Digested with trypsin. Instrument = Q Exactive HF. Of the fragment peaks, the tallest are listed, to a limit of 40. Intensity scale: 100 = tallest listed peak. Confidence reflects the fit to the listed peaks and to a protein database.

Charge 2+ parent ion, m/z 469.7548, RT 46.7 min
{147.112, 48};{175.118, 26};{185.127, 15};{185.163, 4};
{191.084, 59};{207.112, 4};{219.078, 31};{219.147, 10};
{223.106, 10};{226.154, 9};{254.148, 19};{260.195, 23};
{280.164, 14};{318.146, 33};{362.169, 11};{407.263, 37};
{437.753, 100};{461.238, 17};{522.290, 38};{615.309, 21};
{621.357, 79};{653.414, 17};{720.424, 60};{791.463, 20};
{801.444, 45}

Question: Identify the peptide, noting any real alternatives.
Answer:
1. M(ox)AVVDFLK, high, 99%

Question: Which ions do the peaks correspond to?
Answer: 147.112 = y1+ +K, 260.195 = y2+ +L, 407.263 = y3+ +F, 522.290 = y4+ +D, 621.357 = y5+ +V, 720.424 = y6+ +V, 791.463 = y7+ +A, 219.078 = b2+ +M(ox)A, 318.146 = b3+ +V, 254.148 = b3-CH4SO+, 615.309 = b6-CH4SO+, 191.084 = a2+, 437.753 = precursor-CH4SO++, 461.238 = precursor-NH3++, 362.169 = int. VDF

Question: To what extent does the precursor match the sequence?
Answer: m/z (calc) = 469.7544; error = +0.8 ppm.

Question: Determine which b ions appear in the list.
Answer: b2 and b3.

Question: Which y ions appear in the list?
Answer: y1, y2, y3, y4, y5, y6 and y7.

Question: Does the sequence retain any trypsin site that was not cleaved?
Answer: It has none.